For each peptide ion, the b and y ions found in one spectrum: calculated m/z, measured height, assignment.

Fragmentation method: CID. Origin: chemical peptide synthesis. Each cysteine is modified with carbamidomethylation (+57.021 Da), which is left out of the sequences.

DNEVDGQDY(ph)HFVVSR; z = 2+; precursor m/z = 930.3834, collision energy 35
359.120 (220) [b3]
361.219 (280) [y3]
458.188 (70) [b4]
460.288 (320) [y4]
551.740 (70) [y8²⁺]
573.215 (400) [b5]
607.356 (220) [y5]
615.769 (40) [y9²⁺]
627.209 (130) [b10²⁺]
630.237 (60) [b6]
644.280 (749) [y10²⁺]
701.793 (609) [y11²⁺]
744.415 (210) [y6]
750.277 (260) [b12²⁺]
751.327 (160) [y12²⁺]
758.295 (50) [b7]
799.812 (40) [b13²⁺]
815.849 (220) [y13²⁺]
843.328 (190) [b14²⁺]
873.322 (939) [b8]
987.445 (420) [y7]
1102.472 (490) [y8]
1116.352 (10) [b9]
1230.530 (80) [y9]
1253.411 (70) [b10]
1287.552 (999) [y10]
1400.479 (240) [b11]
1402.579 (330) [y11]
1499.547 (150) [b12]
1501.647 (20) [y12]
1598.616 (200) [b13]
1685.648 (10) [b14]

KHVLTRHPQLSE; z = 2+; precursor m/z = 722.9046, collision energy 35
266.161 (30) [b2]
348.177 (10) [y3]
365.230 (30) [b3]
476.235 (20) [y4]
478.314 (30) [b4]
485.291 (60) [b8²⁺]
540.793 (30) [y9²⁺]
549.320 (140) [b9²⁺]
573.288 (290) [y5]
579.361 (20) [b5]
590.328 (30) [y10²⁺]
605.862 (330) [b10²⁺]
649.378 (210) [b11²⁺]
658.857 (999) [y11²⁺]
710.347 (60) [y6]
735.462 (90) [b6]
866.448 (70) [y7]
872.521 (330) [b7]
967.496 (110) [y8]
969.574 (20) [b8]
1080.580 (200) [y9]
1179.648 (160) [y10]
1316.707 (10) [y11]

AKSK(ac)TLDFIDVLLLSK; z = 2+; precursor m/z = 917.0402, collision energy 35
287.171 (20) [b3]
347.229 (180) [y3]
450.792 (10) [y8²⁺]
457.277 (100) [b4]
460.313 (210) [y4]
467.256 (20) [b8²⁺]
523.798 (20) [b9²⁺]
558.325 (60) [b5]
573.397 (190) [y5]
581.311 (30) [b10²⁺]
630.845 (50) [b11²⁺]
638.382 (40) [y11²⁺]
671.409 (220) [b6]
672.465 (430) [y6]
687.387 (90) [b12²⁺]
688.905 (30) [y12²⁺]
743.929 (100) [b13²⁺]
773.958 (60) [y13²⁺]
786.436 (589) [b7]
787.492 (519) [y7]
800.471 (70) [b14²⁺]
817.474 (90) [y14²⁺]
843.987 (170) [b15²⁺]
881.522 (180) [y15²⁺]
900.576 (430) [y8]
933.504 (140) [b8]
1046.588 (240) [b9]
1047.645 (809) [y9]
1161.615 (410) [b10]
1162.672 (999) [y10]
1260.683 (230) [b11]
1275.756 (629) [y11]
1373.767 (280) [b12]
1376.804 (819) [y12]
1486.852 (280) [b13]
1546.909 (170) [y13]
1599.936 (290) [b14]
1633.941 (500) [y14]
1686.968 (80) [b15]

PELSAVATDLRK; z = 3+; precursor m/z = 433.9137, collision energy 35
147.113 (50) [y1]
208.653 (130) [y3²⁺]
227.103 (310) [b2]
266.166 (40) [y4²⁺]
303.214 (60) [y2]
316.690 (340) [y5²⁺]
340.187 (140) [b3]
352.208 (280) [y6²⁺]
401.743 (100) [y7²⁺]
416.298 (559) [y3]
437.261 (30) [y8²⁺]
480.777 (340) [y9²⁺]
498.256 (310) [b5]
531.325 (310) [y4]
537.319 (999) [y10²⁺]
577.314 (220) [b11²⁺]
597.324 (330) [b6]
601.841 (559) [y11²⁺]
632.373 (410) [y5]
668.361 (90) [b7]
703.410 (330) [y6]
769.409 (10) [b8]
802.478 (20) [y7]
873.515 (10) [y8]
884.436 (30) [b9]

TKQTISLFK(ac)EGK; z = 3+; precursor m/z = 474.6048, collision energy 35
147.113 (60) [y1]
204.134 (70) [y2]
230.150 (50) [b2]
252.145 (20) [y4²⁺]
286.674 (260) [b5²⁺]
325.679 (260) [y5²⁺]
330.190 (80) [b6²⁺]
333.177 (160) [y3]
358.208 (30) [b3]
382.221 (300) [y6²⁺]
386.732 (360) [b7²⁺]
425.737 (689) [y7²⁺]
459.256 (170) [b4]
460.266 (260) [b8²⁺]
482.279 (10) [y8²⁺]
503.282 (470) [y4]
532.803 (10) [y9²⁺]
545.319 (100) [b9²⁺]
572.340 (390) [b5]
596.832 (70) [y10²⁺]
609.840 (170) [b10²⁺]
638.351 (120) [b11²⁺]
650.351 (999) [y5]
659.372 (230) [b6]
763.435 (190) [y6]
772.456 (140) [b7]
850.467 (509) [y7]
919.525 (20) [b8]

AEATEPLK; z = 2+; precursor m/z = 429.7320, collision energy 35
147.113 (20) [y1]
201.087 (380) [b2]
272.124 (60) [b3]
357.250 (50) [y3]
373.172 (30) [b4]
394.213 (40) [y7²⁺]
486.292 (40) [y4]
502.214 (20) [b5]
587.340 (150) [y5]
658.377 (999) [y6]
712.351 (30) [b7]
787.420 (10) [y7]

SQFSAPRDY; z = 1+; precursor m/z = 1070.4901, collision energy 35
521.235 (36) [b5]
550.262 (291) [y4]
621.299 (164) [y5]
708.331 (127) [y6]
774.389 (291) [b7]
855.400 (145) [y7]
889.416 (999) [b8]
983.458 (18) [y8]

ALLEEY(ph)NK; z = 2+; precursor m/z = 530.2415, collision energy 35
185.128 (300) [b2]
261.156 (40) [y2]
298.213 (230) [b3]
381.639 (10) [y5²⁺]
427.255 (180) [b4]
438.181 (979) [y6²⁺]
494.723 (210) [y7²⁺]
504.185 (350) [y3]
556.298 (80) [b5]
633.228 (440) [y4]
762.271 (609) [y5]
799.327 (50) [b6]
875.355 (999) [y6]
913.370 (40) [b7]

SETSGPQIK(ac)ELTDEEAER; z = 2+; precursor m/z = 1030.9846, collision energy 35
304.162 (10) [y2]
375.199 (80) [y3]
405.162 (20) [b4]
462.183 (10) [b5]
504.241 (80) [y4]
546.246 (20) [y9²⁺]
606.809 (10) [b11²⁺]
633.284 (180) [y5]
657.333 (10) [b12²⁺]
687.294 (30) [b7]
748.311 (300) [y6]
751.870 (10) [y12²⁺]
779.368 (20) [b14²⁺]
800.378 (609) [b8]
828.907 (330) [y14²⁺]
843.889 (10) [b15²⁺]
849.358 (430) [y7]
872.423 (260) [y15²⁺]
922.947 (470) [y16²⁺]
943.929 (30) [b17²⁺]
962.443 (430) [y8]
970.484 (210) [b9]
987.469 (70) [y17²⁺]
1091.485 (609) [y9]
1099.527 (140) [b10]
1212.611 (130) [b11]
1261.591 (999) [y10]
1313.658 (100) [b12]
1374.675 (250) [y11]
1428.685 (90) [b13]
1502.733 (10) [y12]
1557.728 (50) [b14]
1599.786 (130) [y13]
1656.807 (100) [y14]
1686.771 (80) [b15]
1743.840 (30) [y15]
1757.808 (20) [b16]
1886.850 (70) [b17]

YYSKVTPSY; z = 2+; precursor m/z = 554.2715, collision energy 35
182.081 (50) [y1]
269.113 (40) [y2]
327.134 (290) [b2]
366.166 (460) [y3]
414.166 (40) [b3]
463.735 (80) [b8²⁺]
467.214 (120) [y4]
472.740 (30) [y8²⁺]
542.261 (30) [b4]
566.282 (10) [y5]
641.329 (90) [b5]
694.377 (40) [y6]
742.377 (480) [b6]
781.409 (999) [y7]
839.430 (20) [b7]
926.462 (160) [b8]
944.472 (60) [y8]